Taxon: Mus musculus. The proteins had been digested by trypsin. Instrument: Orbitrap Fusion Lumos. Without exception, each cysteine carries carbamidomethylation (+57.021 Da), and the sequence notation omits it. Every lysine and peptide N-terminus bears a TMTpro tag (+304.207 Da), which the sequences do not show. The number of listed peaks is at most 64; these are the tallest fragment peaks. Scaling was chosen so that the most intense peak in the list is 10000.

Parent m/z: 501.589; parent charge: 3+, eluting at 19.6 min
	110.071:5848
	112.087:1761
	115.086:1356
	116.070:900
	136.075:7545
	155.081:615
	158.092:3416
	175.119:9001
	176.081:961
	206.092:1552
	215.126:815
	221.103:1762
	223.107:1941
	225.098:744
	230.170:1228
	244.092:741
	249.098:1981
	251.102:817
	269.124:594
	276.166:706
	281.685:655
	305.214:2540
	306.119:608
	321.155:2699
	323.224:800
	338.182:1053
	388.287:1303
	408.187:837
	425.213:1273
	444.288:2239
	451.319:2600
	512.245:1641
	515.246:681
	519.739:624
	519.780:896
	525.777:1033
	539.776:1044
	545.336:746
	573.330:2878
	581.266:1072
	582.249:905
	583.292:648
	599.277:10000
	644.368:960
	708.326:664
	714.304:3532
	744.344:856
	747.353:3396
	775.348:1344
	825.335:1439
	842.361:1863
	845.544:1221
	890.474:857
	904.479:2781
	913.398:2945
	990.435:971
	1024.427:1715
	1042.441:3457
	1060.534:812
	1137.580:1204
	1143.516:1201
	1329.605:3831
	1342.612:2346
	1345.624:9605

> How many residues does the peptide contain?
The peptide is 10 residues long.

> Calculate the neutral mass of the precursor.
The neutral mass is 1501.745 Da, from (m/z − 1.00728) × 3.

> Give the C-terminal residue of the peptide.
R (arginine).

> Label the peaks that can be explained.
ion	m/z
y(1) +R	175.12
y(2) +Y	338.18
y(3) +S	425.21
y(4) +S	512.25
y(5) +S	599.28
y(6) +D	714.30
y(7) +Q	842.36
y(8) +A	913.40
y(9) +E	1042.44
b(5)	904.48
b(7)++ +SS	539.78
b(8)++ +S	583.29
y(1)-NH3	158.09
y(2)-NH3	321.16
y(3)-NH3	408.19
y(5)-H2O	581.27
y(5)-NH3	582.25
y(7)-NH3	825.34
y(9)-H2O	1024.43
b(2)-NH3	573.33
b(3)-NH3	644.37
b(7)-H2O	1060.53
int SY-CO	223.11
int QD	244.09
int SY	251.10
immonium R-NH3	112.09
immonium Y	136.08
tag ion	305.21

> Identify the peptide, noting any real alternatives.
REAQDSSSYR, 0.99

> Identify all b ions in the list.
b5, b7 and b8.

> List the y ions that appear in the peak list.
y1, y2, y3, y4, y5, y6, y7, y8 and y9.